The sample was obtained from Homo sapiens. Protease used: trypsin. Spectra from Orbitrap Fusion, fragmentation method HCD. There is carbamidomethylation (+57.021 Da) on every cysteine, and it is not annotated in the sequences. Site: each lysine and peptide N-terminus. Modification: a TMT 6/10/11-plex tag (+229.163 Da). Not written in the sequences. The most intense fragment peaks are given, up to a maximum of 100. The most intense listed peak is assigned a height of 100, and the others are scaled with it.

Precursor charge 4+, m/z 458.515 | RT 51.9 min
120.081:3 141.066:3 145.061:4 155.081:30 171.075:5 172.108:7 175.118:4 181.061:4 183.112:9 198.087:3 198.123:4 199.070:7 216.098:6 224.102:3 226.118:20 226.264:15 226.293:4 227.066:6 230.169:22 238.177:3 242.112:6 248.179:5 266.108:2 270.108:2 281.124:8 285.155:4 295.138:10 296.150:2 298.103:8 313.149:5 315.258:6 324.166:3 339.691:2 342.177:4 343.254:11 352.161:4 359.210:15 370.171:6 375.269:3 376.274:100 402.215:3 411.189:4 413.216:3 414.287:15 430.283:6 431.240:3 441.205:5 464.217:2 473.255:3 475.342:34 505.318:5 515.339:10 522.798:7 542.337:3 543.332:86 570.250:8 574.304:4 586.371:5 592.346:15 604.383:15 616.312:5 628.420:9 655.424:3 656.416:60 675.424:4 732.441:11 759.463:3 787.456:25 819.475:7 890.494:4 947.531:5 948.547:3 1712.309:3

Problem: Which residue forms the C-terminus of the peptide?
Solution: Lysine [K].

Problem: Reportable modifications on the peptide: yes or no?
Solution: No modifications to list.

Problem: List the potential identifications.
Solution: IAELMPGASGAEVK
Assignment confidence: secure, 99%

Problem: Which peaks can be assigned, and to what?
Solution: internal SG (145.061), internal PG (155.081), internal GAS-H2O (198.087), internal GAS (216.098), internal PGA (226.118), cleaved tag (230.169), y2++ (238.177), internal PGAS (313.149), a1 (315.258), b1 (343.254), internal PGASG (370.171), y1 (376.274), b2 (414.287), internal PGASGA (441.205), y2 (475.342), a3 (515.339), y9++ (522.798), b3 (543.332), y3-H2O (586.371), y3 (604.383), a4 (628.420), b4 (656.416), y4 (675.424), y5 (732.441), a5 (759.463), b5 (787.456), y6 (819.475), y8 (947.531)

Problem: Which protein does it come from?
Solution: 26S proteasome regulatory subunit 8 (PSMC5, P62195), residues 347 to 360.